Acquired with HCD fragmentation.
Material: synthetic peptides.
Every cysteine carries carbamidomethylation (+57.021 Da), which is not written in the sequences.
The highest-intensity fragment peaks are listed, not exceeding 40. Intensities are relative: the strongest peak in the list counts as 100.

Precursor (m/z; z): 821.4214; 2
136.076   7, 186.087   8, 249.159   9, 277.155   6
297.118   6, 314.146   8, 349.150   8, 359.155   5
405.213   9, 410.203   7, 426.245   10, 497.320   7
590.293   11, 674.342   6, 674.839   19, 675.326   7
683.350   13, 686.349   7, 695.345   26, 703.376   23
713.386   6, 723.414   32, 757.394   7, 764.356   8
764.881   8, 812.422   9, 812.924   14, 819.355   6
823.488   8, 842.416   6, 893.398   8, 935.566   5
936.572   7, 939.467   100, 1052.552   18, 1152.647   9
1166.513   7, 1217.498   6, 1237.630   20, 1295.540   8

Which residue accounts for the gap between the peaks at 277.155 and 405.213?
The difference is 128.058, which corresponds to glutamine (Q), residue mass 128.059.

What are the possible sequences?
#1 LYQGQLPFPNHAEK 0.99

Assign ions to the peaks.
136.076 Imm-Y, 186.087 internal QG, 249.159 a(2), 277.155 b(2), 314.146 internal QGQ, 349.150 internal YQG, 405.213 b(3), 590.293 b(5), 674.342 y(12)-H2O^2+, 674.839 b(12)-H2O^2+, 683.350 y(12)^2+, 686.349 b(6)-NH3, 695.345 y(6), 703.376 b(6), 764.881 y(13)^2+, 812.422 p-H2O^2+, 812.924 p-H2O^2+ 13C, 842.416 y(7), 939.467 y(8), 1052.552 y(9), 1237.630 y(11)
Probable co-eluting peptide: TDAAMSELVPEPRPK [z=2] - 359.155 b(4), 497.320 y(4), 723.414 y(6), 819.355 b(8), 935.566 y(8)